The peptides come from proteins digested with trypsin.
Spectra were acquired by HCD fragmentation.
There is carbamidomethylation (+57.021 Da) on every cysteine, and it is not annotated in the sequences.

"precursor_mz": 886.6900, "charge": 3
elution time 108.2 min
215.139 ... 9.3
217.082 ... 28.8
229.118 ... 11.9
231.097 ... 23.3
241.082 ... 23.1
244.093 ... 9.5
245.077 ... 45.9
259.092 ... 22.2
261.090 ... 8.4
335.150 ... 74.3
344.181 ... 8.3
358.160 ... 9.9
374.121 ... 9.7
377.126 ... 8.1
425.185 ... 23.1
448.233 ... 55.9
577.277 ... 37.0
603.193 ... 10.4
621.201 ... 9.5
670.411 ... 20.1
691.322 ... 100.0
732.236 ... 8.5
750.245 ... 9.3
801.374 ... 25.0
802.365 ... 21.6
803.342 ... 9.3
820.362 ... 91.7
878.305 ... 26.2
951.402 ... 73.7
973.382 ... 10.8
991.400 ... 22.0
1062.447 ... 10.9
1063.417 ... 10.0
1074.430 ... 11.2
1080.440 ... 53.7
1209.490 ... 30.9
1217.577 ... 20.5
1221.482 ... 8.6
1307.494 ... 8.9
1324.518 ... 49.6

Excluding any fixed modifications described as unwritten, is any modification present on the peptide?
No reportable modification.

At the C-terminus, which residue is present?
Arginine (R)

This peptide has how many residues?
Residues: 22.

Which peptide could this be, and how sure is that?
SSSDDEEQLTELDEEMENEICR (99%)

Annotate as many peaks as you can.
691.322,y5
820.362,y6
335.150,y2
951.402,y7
448.233,y3
1080.440,y8
1324.518,y10
245.077,internal DE
577.277,y4
1209.490,y9
217.082,internal DE-CO
878.305,b8
231.097,internal TE
241.082,internal EE-H2O
259.092,internal EE
991.400,b9
802.365,y6-H2O
229.118,internal LD
1074.430,b10-H2O
1062.447,y8-H2O
973.382,b9-H2O
603.193,b6-H2O
1063.417,y8-NH3
358.160,internal ELD
374.121,internal DEE
621.201,b6
244.093,b3-H2O
215.139,internal LT
750.245,b7
803.342,y6-NH3
1307.494,y10-NH3
1221.482,b11
732.236,b7-H2O
261.090,internal EM
344.181,internal LTE
377.126,b4